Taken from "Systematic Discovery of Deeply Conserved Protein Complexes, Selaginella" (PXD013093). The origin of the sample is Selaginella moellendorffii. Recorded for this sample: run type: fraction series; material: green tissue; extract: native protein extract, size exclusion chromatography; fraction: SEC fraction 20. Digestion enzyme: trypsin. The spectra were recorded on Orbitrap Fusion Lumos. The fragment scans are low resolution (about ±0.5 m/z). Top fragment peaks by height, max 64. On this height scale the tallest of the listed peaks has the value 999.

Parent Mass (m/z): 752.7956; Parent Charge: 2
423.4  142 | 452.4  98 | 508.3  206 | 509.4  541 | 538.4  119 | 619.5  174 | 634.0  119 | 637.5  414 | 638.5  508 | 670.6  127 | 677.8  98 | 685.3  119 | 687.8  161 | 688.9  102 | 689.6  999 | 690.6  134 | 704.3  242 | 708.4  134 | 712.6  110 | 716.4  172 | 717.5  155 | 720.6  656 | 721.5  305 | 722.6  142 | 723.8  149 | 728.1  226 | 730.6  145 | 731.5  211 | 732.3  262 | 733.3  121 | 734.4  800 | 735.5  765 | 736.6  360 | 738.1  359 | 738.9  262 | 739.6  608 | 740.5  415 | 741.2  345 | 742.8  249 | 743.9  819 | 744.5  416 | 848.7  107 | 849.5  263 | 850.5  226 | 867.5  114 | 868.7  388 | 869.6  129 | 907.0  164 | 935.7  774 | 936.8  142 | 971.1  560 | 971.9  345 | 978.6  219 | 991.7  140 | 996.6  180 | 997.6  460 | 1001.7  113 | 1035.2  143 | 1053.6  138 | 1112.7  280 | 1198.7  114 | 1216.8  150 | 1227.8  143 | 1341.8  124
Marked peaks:
743.9	precursor-H2O++
509.4	y(5)
638.5	y(6)
1112.7	y(10)
849.5	b(8)-H2O
978.6	b(9)-H2O
996.6	b(9)
1227.8	y(11)
1053.6	b(10)
708.4	y(7)-NH3
1341.8	y(13)
1198.7	b(11)-H2O
867.5	b(8)
452.4	y(4)
Peptide candidates:
1. YGGDEEESEGYGGR [high]
Calculated monoisotopic mass: 1503.5750 Da | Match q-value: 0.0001 | Species: Selaginella moellendorffii | Neutral mass: 1503.577 Da | Residues whose order the peaks leave open: E5-S8, Y11-R14